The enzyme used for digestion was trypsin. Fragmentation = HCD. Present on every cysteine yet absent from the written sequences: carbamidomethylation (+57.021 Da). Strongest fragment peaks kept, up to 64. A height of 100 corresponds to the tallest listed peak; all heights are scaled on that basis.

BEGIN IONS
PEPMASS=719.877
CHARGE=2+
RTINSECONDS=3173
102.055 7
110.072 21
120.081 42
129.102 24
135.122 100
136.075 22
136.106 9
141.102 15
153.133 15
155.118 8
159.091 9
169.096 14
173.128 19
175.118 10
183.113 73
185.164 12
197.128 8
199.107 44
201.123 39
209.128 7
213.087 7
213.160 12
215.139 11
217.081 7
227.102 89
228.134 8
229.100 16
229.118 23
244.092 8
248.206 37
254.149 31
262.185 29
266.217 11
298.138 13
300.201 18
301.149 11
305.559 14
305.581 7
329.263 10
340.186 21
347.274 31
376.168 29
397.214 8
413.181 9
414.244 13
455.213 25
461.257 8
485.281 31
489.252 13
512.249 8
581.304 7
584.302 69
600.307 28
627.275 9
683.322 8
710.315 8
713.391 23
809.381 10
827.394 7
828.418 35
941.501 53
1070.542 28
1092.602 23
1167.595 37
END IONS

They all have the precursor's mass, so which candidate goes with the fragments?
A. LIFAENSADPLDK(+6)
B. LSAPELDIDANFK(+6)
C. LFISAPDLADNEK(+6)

LSAPELDIDANFK(+6), listed as B. The number of matched b and y ions is 1 for A, 12 for B and 1 for C.

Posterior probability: 99%
Fragment ions: 135.122 is y1-H2O | 227.102 is int PE | 183.113 is b2-H2O | 584.302 is y10^2 | 941.501 is y8 | 199.107 is int PE-CO | 120.081 is F immonium | 201.123 is b2 | 1167.595 is y10 | 828.418 is y7 | 485.281 is y4 | 254.149 is b3-H2O | 1070.542 is y9 | 600.307 is y5 | 455.213 is int PELD | 713.391 is y6 | 229.118 is int LD | 340.186 is int PEL | 173.128 is a2 | 300.201 is y2 | 153.133 is y1 | 141.102 is int AP-CO | 169.096 is int AP | 298.138 is int APE | 414.244 is y3 | 136.106 is y1-NH3 | 397.214 is y3-NH3 | 683.322 is int PELDID | 102.055 is E immonium